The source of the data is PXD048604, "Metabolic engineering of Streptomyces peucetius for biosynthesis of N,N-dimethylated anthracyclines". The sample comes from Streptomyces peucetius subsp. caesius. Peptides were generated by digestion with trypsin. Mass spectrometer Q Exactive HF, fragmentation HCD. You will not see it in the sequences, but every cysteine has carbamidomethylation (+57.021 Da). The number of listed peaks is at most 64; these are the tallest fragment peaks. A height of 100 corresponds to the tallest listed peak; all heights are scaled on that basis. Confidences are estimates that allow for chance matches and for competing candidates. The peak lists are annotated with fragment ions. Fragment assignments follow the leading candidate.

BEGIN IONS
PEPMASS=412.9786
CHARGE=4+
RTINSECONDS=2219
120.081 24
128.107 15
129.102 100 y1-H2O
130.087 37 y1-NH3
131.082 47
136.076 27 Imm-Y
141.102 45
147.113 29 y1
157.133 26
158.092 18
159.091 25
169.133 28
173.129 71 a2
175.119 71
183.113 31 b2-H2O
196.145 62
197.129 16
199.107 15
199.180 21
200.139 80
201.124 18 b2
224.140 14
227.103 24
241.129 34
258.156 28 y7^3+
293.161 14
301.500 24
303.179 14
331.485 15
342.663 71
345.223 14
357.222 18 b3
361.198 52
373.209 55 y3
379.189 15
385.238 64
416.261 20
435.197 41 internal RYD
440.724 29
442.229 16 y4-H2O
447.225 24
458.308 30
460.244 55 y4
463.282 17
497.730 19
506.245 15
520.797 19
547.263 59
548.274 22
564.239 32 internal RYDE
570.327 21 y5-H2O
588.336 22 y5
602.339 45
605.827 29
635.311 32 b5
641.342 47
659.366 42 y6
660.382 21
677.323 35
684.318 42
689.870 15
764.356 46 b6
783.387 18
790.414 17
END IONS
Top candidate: SIRYDELLAKSPEK (confidence 99%)
Calculated monoisotopic mass: 1647.8832 Da
Intensity explained: 34%
Observed mass: 1647.885 Da
Order taken from the database: S1-I2, Y4-D5, P12-E13